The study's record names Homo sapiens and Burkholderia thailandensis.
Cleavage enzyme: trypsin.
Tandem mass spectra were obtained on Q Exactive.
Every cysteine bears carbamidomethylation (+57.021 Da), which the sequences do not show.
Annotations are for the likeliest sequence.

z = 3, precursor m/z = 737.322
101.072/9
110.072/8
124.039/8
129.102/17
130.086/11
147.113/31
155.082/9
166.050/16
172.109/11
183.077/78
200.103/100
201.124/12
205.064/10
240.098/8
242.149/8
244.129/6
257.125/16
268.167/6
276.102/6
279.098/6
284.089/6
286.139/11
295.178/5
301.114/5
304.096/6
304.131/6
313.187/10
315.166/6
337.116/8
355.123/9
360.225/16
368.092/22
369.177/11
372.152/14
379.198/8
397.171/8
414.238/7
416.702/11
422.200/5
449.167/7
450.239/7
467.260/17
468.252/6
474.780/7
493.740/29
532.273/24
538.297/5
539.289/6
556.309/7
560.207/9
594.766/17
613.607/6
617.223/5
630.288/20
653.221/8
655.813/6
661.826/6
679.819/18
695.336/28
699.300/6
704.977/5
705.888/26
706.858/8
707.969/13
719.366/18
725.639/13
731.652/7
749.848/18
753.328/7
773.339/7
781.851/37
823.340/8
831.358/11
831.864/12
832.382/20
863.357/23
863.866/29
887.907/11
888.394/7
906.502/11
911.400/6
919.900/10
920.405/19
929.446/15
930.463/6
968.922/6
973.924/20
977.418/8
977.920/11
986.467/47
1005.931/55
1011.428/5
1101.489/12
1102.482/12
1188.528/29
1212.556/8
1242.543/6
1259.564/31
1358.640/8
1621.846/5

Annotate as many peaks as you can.
101.072 = imm(Q); 110.072 = imm(H); 129.102 = y1-H2O+; 130.086 = y1-NH3+; 147.113 = y1+; 155.082 = internal GP; 172.109 = a2+; 183.077 = b2-NH3+; 200.103 = b2+; 205.064 = internal GM(ox); 240.098 = b3-NH3+; 257.125 = b3+; 286.139 = internal GDL; 301.114 = internal QGD; 304.131 = internal GM(ox)V; 355.123 = b4-NH3+; 360.225 = y3+; 368.092 = internal M(diox)GM(ox); 372.152 = b4+; 416.702 = y7++; 449.167 = internal GDLM(diox); 493.740 = y9++; 532.273 = y5+; 594.766 = y11++; 630.288 = y12++; 679.819 = y13++; 695.336 = y6+; 731.652 = p-NH3+++; 749.848 = y15-CH4SO++; 753.328 = y14++; 773.339 = y15-NH3++; 781.851 = y15++; 863.357 = y16++; 863.866 = y16++ M+1; 887.907 = y17-CH4SO++; 911.400 = y17-NH3++; 919.900 = y17++; 920.405 = y17++ M+1; 929.446 = y8+; 977.418 = y18++; 977.920 = y18++ M+1; 986.467 = y9+; 1005.931 = y19++; 1101.489 = y10+; 1188.528 = y11+; 1242.543 = y12-NH3+; 1259.564 = y12+; 1358.640 = y13+

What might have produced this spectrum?
AQGDLM(diox)GM(ox)VASDGPHYGDNVK 90%